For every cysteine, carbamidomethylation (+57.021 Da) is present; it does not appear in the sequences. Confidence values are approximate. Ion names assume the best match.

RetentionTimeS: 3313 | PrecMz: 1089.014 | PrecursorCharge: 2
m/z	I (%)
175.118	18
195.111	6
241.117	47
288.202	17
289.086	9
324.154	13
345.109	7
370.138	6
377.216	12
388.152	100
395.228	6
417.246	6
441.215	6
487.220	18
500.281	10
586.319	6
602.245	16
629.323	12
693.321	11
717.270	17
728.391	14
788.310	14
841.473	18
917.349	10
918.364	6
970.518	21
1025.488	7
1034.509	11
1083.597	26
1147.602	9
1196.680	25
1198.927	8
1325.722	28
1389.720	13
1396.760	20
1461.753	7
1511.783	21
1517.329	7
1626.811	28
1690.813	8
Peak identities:
175.118  y1 +R
288.202  y2 +I
417.246  y3 +E
693.321  y5 +EM(ox)
1034.509  y8 +ELV
1147.602  y9 +L
1389.720  y11 +EL
1690.813  y14 +DDA
388.152  b3 +(ac)-VDM
487.220  b4 +V
602.245  b5 +D
717.270  b6 +D
788.310  b7 +A
917.349  b8 +E
500.281  y4-64
629.323  y5-64
728.391  y6-64
841.473  y7-64
970.518  y8-64
1083.597  y9-64
1196.680  y10-64
1325.722  y11-64
1396.760  y12-64
1511.783  y13-64
1626.811  y14-64
370.138  b3-18
Sequence: (ac)-VDMVDDAELLELVEM(ox)EIR
ID confidence: 90%
Runners-up: n/a
Modified residues: acetylation on the N-terminus and oxidation on M15
Formula: C92H153N21O35S2
Calculated monoisotopic mass: 2176.0279 Da
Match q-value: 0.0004
Neutral mass: 2176.013 Da
Residues the ladder does not order: V1-M3, E11-V13, E14-M15

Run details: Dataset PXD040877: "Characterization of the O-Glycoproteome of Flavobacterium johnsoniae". Organism(s): Flavobacterium johnsoniae UW101. Conditions of this sample: strain: UW101; material: soluble fraction; extract: SDS-PAGE gel bands, trypsin digest. Proteins were digested with trypsin. Run on Orbitrap Fusion Lumos.